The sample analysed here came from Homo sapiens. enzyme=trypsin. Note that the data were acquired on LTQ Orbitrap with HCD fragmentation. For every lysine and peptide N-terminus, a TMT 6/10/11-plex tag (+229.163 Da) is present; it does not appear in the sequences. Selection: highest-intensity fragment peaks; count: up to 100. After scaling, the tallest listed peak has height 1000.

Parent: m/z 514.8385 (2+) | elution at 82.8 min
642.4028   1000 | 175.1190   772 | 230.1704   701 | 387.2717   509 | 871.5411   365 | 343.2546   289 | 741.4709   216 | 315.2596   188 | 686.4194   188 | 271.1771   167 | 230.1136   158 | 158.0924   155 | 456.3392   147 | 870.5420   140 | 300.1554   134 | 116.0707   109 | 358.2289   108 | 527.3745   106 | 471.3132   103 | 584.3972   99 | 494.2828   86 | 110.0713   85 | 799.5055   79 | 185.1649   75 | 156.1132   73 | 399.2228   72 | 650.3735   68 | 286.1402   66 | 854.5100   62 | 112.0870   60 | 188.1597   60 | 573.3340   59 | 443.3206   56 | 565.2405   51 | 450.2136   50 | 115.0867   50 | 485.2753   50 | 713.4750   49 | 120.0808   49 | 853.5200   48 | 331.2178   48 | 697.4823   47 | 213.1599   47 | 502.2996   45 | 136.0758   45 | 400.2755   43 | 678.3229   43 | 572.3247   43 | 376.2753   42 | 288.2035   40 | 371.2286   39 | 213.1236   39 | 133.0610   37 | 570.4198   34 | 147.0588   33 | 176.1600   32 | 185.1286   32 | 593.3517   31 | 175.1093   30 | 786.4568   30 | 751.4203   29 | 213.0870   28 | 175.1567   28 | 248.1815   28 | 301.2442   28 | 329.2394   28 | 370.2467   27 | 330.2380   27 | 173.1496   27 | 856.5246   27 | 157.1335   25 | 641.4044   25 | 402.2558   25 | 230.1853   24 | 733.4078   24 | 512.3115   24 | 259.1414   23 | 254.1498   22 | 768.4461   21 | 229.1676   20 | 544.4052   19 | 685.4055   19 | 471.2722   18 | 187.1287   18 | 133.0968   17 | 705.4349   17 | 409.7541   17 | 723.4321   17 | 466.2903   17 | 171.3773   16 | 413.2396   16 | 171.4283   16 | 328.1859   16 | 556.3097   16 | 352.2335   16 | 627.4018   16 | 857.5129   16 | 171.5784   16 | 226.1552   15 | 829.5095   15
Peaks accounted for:
- 112.0870: imm. R-NH3
- 157.1335: int IA-CO
- 158.0924: y1-NH3
- 175.1190: y1
- 185.1286: int IA
- 185.1649: int VI-CO
- 213.1599: int VI
- 230.1704: tag ion
- 271.1771: y2-NH3
- 286.1402: int ADV
- 288.2035: y2
- 300.1554: int IAD
- 315.2596: a1
- 328.1859: int DVI
- 343.2546: b1
- 370.2467: y3-NH3
- 387.2717: y3
- 399.2228: int IADV
- 456.3392: b2
- 485.2753: y4-NH3
- 502.2996: y4
- 527.3745: b3
- 556.3097: y5-NH3
- 573.3340: y5
- 642.4028: b4
- 686.4194: y6
- 713.4750: a5
- 741.4709: b5
Possible sequences:
1. IIADVIR [99%]
Mass error: +3.1 ppm; Share of listed intensity explained: 62%; Cleavages seen: 6 of 6; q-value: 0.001; Source protein: Bifunctional 3'-5' exonuclease/ATP-dependent helicase WRN (WRN, Q14191); Precursor neutral mass: 1027.662 Da; Order not fixed by the main ion series: none